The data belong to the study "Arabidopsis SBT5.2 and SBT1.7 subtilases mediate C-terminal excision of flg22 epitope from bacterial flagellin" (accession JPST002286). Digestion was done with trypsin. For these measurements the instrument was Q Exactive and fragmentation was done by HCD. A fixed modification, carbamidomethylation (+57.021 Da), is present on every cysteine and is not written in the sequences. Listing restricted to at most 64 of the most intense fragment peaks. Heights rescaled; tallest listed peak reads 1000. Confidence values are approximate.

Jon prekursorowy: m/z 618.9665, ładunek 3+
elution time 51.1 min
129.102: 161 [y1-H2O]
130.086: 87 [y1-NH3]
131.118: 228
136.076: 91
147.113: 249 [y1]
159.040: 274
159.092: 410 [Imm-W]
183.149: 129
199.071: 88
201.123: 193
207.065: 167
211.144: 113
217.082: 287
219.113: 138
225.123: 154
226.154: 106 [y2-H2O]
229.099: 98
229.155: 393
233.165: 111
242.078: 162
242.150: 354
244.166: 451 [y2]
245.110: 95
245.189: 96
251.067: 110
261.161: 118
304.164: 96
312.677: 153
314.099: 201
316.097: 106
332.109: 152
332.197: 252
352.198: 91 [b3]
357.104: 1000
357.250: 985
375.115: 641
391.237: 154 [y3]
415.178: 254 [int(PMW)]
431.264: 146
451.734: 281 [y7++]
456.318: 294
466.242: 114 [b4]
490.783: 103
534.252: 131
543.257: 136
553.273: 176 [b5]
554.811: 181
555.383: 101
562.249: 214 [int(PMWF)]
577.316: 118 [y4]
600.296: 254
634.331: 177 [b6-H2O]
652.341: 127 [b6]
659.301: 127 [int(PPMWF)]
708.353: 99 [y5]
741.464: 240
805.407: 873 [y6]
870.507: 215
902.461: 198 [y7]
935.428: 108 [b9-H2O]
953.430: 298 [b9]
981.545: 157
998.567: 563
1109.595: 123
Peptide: LTHNSVEDGPPMWFPK
ID confidence: confident
Mods: none
Elemental formula: C85H123N21O24S
Error: +0.3 ppm
Cleavages seen: 11 of 15
From protein: (thale cress) hypothetical protein (At1g21670, A0A178WNC1)
Position in protein: 640-655
Measured neutral mass: 1853.878 Da